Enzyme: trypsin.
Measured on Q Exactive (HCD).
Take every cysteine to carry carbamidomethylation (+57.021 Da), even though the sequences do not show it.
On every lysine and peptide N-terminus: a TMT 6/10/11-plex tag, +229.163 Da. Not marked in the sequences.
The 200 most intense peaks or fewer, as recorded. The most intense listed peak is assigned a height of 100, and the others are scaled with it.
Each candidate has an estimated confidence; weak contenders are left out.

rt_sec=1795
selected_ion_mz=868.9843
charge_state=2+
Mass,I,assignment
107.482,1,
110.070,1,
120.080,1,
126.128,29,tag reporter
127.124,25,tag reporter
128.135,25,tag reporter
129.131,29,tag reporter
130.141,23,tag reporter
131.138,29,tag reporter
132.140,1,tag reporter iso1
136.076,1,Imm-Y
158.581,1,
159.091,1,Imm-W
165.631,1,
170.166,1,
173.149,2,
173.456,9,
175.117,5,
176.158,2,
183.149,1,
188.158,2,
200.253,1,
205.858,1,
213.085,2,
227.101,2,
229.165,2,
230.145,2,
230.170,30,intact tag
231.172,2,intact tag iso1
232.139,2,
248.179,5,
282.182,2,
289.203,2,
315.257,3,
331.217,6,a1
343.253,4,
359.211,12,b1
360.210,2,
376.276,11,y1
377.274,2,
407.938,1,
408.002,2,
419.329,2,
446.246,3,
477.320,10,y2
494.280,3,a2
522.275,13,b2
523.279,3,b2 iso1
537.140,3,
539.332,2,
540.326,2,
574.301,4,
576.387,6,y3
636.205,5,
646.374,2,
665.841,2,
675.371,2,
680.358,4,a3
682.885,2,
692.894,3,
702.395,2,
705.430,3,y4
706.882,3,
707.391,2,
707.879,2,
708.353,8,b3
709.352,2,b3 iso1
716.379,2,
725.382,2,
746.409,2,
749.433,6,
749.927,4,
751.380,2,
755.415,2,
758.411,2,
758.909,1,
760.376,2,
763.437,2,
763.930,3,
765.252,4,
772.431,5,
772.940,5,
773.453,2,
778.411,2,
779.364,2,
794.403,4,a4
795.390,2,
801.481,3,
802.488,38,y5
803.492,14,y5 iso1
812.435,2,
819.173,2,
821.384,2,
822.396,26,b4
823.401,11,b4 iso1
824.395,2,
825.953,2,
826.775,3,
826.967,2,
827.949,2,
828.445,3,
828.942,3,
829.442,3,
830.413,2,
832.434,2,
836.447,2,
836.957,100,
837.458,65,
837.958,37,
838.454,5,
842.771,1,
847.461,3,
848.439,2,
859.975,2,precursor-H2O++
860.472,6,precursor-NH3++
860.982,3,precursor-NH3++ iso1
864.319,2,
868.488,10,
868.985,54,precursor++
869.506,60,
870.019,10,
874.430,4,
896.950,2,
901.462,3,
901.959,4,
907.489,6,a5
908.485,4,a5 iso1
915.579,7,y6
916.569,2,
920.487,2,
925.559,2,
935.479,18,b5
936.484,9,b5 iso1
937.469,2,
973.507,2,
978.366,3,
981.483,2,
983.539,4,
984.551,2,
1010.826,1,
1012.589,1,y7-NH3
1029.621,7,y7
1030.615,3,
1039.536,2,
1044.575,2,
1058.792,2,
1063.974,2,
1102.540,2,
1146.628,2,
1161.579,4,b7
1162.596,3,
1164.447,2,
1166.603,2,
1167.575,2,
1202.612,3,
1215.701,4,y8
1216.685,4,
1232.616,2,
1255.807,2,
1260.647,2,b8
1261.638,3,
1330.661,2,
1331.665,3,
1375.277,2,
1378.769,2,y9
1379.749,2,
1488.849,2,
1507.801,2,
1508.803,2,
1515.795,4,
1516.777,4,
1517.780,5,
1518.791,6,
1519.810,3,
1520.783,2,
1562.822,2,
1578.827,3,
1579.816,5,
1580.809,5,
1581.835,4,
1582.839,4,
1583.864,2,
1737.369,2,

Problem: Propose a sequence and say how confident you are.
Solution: {"EYWNLPEVTK": "99%"}

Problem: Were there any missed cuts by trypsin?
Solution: No missed sites.

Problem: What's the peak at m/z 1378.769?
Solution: m/z 1378.769 is due to y9, that is, the last 9 residues (YWNLPEVTK), charge 1+.